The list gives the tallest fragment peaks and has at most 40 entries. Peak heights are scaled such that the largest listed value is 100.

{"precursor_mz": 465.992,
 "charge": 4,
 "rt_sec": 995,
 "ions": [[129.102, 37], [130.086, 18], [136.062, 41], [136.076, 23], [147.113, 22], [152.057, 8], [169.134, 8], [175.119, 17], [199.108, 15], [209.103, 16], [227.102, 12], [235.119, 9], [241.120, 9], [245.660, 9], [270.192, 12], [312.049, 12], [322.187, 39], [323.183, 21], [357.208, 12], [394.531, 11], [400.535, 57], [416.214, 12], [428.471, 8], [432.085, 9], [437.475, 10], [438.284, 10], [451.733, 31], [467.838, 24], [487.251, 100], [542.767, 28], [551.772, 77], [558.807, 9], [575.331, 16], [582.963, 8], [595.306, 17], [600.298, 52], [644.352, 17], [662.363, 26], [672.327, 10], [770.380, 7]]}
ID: LAHPVGSPEAAADRQWR
Match probability: 0.99
Modified residues: none | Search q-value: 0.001 | Source protein: M28-family zinc peptidase (CCNA_02662, A0A0H3CB63) | Protein positions: 462-478 | Organism: Caulobacter vibrioides | Neutral mass: 1859.939 Da | Order not shown by the fragments: L1-H3, P4-V5, A12-D13, R14-W16
Fragment assignments: y8++ (487.25), y9++ (551.77), y10+++ (400.54), y10++ (600.30), b3+ (322.19), y7++ (451.73), y9-H2O++ (542.77), b7+ (662.36), y4++ (323.18), y1+ (175.12), b7-H2O+ (644.35), b6+ (575.33), internal AH (209.10), internal PE-CO (199.11), internal PE (227.10), y6++ (416.21), y12++ (672.33), internal HP (235.12), y14++ (770.38)

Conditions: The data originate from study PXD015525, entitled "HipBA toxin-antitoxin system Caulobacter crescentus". Species: Caulobacter vibrioides NA1000. Conditions of this sample: strain: NA1000; material: cells; genotype: wild type; time: exponential phase; medium: PYE; extract: SCX fraction, IMAC phosphopeptide enrichment. Enzyme used for proteolysis: trypsin. Precursors were fragmented using HCD; instrument: Q Exactive.